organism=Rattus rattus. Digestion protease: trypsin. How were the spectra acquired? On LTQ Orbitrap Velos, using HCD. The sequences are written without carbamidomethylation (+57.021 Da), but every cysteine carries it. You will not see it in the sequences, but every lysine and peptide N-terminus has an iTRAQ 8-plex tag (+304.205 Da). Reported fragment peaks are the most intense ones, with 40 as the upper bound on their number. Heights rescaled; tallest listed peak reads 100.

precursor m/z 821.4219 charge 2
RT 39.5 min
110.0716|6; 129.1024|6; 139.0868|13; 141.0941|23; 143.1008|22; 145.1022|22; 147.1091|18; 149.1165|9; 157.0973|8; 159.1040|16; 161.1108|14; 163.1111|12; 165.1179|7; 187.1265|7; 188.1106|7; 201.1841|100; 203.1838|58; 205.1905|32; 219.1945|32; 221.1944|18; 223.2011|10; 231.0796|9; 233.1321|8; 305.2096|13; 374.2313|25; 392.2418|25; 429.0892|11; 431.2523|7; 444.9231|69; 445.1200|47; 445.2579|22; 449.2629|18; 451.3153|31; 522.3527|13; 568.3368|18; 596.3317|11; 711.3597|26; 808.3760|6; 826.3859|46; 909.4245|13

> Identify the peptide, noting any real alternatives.
SGFDDM[+15.9949]FAK - very strong, 99%

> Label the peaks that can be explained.
whole tag at 305.21 | b(1) at 392.24 | b(2)-18 at 431.25 | b(2) at 449.26 | y(1) at 451.32 | y(2) at 522.35 | a(3) at 568.34 | b(3) at 596.33 | b(4) at 711.36 | b(5)-18 at 808.38 | b(5) at 826.39 | b(6)-64 at 909.42

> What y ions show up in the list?
y1 and y2.

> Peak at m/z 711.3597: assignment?
m/z 711.3597 = b(4); the first 4 residues (SGFD), charge 1+.

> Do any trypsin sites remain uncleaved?
None.

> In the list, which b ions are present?
b1, b2, b3, b4 and b5.